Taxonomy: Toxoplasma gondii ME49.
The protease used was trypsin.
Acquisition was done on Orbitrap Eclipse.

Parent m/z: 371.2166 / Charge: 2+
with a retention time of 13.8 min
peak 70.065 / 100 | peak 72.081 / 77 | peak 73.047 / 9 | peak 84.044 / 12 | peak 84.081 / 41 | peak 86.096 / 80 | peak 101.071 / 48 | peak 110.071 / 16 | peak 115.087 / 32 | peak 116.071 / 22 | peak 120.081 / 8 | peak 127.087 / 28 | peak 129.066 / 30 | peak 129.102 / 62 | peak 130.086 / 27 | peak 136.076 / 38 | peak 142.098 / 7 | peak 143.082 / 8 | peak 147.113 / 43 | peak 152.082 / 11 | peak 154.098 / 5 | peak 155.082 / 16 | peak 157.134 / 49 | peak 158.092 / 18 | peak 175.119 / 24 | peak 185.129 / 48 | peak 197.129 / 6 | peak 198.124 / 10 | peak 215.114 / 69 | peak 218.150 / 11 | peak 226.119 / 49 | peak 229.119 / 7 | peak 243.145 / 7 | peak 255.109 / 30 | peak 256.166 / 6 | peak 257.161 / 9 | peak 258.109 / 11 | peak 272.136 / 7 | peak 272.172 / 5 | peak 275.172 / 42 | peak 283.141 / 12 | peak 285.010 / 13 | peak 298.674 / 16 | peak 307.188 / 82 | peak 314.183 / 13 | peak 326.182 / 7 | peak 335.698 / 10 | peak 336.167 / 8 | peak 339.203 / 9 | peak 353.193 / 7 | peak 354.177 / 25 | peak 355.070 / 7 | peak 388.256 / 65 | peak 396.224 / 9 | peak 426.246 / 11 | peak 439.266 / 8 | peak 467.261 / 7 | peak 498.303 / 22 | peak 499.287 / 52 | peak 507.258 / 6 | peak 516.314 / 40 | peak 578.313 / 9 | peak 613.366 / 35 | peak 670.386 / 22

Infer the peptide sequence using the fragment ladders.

Charge 2+ and m/z 371.2166 put the neutral mass of the precursor at 740.419 Da.

y series from the C-terminal end, starting value H2O + H+ (19.018):
y1 147.113: +128.095 = K
y2 218.150: +71.037 = A
y3 275.172: +57.022 = G
y4 388.256: +113.084 = L/I
y5 516.314: +128.058 = Q
y6 613.366: +97.052 = P
y7 670.386: +57.020 = G
Last y ion to whole peptide (MH+): 71.04 = A

Reading from the N-terminal end, the b series starts at a proton (1.007):
b? 129.066: +128.059 = a gap (could be Q, or A + G, in either order)
b? 226.119: +97.053 = P
b? 354.177: +128.058 = Q
b? 467.261: +113.084 = L/I
The whole peptide (MH+ - H2O) lies 256.15 above the last b ion, matching a gap (could be K + Q, in either order)

The peptide AGPQLGAK is the match, with a theoretical mass of 740.418 Da. The masses do not tell L from I, so that choice is not read from the ladders.

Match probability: 0.99
Identified fragments: 70.07 imm. P | 84.04 imm. Q-NH3 | 84.08 imm. K-NH3 | 86.10 imm. L/I | 101.07 a2 | 127.09 int GP-CO | 129.07 b2 | 129.10 y1-H2O | 130.09 y1-NH3 | 147.11 y1 | 155.08 int GP | 198.12 a3 | 218.15 y2 | 226.12 b3 | 257.16 y3-H2O | 275.17 y3 | 283.14 int GPQ | 298.67 y6-NH3++ | 307.19 y6++ | 326.18 a4 | 335.70 y7++ | 336.17 b4-H2O | 339.20 int PQL | 354.18 b4 | 388.26 y4 | 396.22 int GPQL | 439.27 a5 | 467.26 b5 | 499.29 y5-NH3 | 507.26 b6-NH3 | 516.31 y5 | 613.37 y6 | 670.39 y7